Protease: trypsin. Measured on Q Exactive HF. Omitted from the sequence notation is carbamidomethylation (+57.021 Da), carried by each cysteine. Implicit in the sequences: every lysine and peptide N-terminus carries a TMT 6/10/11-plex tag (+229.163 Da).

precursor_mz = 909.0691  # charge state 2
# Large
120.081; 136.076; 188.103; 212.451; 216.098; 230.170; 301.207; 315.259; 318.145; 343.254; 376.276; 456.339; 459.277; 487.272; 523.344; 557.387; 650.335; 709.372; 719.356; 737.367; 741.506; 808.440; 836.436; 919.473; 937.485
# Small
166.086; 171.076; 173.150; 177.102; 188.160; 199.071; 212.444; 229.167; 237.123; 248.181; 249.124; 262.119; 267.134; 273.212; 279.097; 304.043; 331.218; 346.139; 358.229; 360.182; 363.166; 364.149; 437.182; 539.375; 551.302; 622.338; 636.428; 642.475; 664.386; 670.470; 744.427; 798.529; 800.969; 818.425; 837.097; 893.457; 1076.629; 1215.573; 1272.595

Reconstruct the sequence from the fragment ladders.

Neutral mass 1816.124 Da (precursor m/z 909.0691, 2+).

y series, read from the C-terminus, starting from water plus a proton (19.018):
y1 376.276: +357.258 = K(+229.16)
y2 523.344: +147.068 = F
y3 636.428: +113.084 = L/I
y ion 1076.629: +440.201 = a gap, not read here
Beyond the last y ion, up to the whole peptide (MH+): 740.50 = a gap, not read here

b series (read from the N-terminus; start 1.007, a proton):
b1 343.254: +342.247 = L/I with the terminal +229.16
b2 456.339: +113.085 = L/I
b3 557.387: +101.048 = T
b4 670.470: +113.083 = L/I
b5 741.506: +71.036 = A
b6 798.529: +57.023 = G

Joining the ladders at b 798.529 and y 636.428: 383.18 = a gap, not read here

Sequence with mass gaps: LLTLAG<383.18>LFK. Mass does not tell L from I, so L stands for either.

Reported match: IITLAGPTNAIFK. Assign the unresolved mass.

383.18: PTNA, 383.180 by calculation
Peptide mass: 1816.123 Da (calculated).

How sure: 99%
Peaks accounted for: imm F = 120.08; intact tag = 230.17; a(1) = 315.26; b(1) = 343.25; y(1) = 376.28; b(2) = 456.34; y(2) = 523.34; b(3)-H2O = 539.38; b(3) = 557.39; y(3) = 636.43; a(4) = 642.48; b(4) = 670.47; b(5) = 741.51; b(6) = 798.53; y(8) = 1076.63